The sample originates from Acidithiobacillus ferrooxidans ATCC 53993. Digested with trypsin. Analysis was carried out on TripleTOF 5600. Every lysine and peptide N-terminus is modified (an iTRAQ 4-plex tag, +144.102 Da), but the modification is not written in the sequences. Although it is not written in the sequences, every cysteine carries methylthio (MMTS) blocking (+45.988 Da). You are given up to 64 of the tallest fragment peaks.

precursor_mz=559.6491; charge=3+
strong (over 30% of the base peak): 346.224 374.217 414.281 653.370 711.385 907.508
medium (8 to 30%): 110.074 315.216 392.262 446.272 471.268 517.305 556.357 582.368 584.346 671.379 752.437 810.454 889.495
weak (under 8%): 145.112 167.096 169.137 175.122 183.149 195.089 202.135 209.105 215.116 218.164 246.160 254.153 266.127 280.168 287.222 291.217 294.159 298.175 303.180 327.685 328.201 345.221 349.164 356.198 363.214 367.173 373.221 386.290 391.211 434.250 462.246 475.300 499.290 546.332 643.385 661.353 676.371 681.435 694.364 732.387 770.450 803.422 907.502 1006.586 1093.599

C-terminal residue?
R (arginine).

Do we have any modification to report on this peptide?
Negative.

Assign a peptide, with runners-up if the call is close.
TGAPISVPVGHATLGR 0.99

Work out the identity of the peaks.
175.122 = y1, 345.221 = y3, 446.272 = y4, 517.305 = y5, 327.685 = y6^2, 711.385 = y7, 356.198 = y7^2, 810.454 = y8, 907.508 = y9, 1006.586 = y10, 1093.599 = y11, 246.160 = b1, 303.180 = b2, 374.217 = b3, 471.268 = b4, 584.346 = b5, 671.379 = b6, 770.450 = b7, 215.116 = y2-NH3, 328.201 = y3-NH3, 499.290 = y5-H2O, 694.364 = y7-NH3, 889.495 = y9-H2O, 653.370 = b6-H2O, 752.437 = b7-H2O, 218.164 = a1, 346.224 = a3, 556.357 = a5, 643.385 = a6, 195.089 = internal-GH, 298.175 = internal-PIS, 367.173 = internal-GHAT, 462.246 = internal-PVGHA, 110.074 = imm. H

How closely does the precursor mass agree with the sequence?
Expected m/z 559.6570; deviation -14.1 ppm.

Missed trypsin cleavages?
It has none.

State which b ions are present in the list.
b1, b2, b3, b4, b5, b6 and b7.